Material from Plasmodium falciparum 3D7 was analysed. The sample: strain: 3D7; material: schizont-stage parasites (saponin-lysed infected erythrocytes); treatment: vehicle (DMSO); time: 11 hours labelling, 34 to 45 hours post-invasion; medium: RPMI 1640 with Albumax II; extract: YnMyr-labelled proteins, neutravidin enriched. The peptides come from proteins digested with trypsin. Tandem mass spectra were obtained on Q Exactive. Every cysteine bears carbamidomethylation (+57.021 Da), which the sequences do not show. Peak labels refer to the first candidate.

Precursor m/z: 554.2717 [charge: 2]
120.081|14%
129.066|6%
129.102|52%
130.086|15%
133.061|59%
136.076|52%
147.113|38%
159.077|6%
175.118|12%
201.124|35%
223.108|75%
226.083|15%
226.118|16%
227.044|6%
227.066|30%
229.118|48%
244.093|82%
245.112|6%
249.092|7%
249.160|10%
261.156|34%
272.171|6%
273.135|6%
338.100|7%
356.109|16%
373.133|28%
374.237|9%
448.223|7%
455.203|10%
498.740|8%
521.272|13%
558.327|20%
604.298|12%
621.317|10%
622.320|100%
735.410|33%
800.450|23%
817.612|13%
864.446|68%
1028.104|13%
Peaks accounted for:
m/z 147.113: y1 +K
m/z 261.156: y2 +N
m/z 374.237: y3 +I
m/z 521.272: y4 +M[+15.9949]
m/z 622.320: y5 +T
m/z 735.410: y6 +I
m/z 864.446: y7 +E
m/z 244.093: b2 +DQ
m/z 373.133: b3 +E
m/z 129.102: y1-H2O
m/z 130.086: y1-NH3
m/z 558.327: y5-CH4SO
m/z 800.450: y7-CH4SO
m/z 226.083: b2-H2O
m/z 227.066: b2-NH3
m/z 356.109: b3-NH3
m/z 249.092: internal TM[+15.9949]
Candidates: {"DQEITM[+15.9949]INK": "99%"}
Calculated monoisotopic mass: 1106.5278 Da | Error: +1.0 ppm | Matched intensity: 57% | Bonds covered: 7 of 8 | Organism: Plasmodium falciparum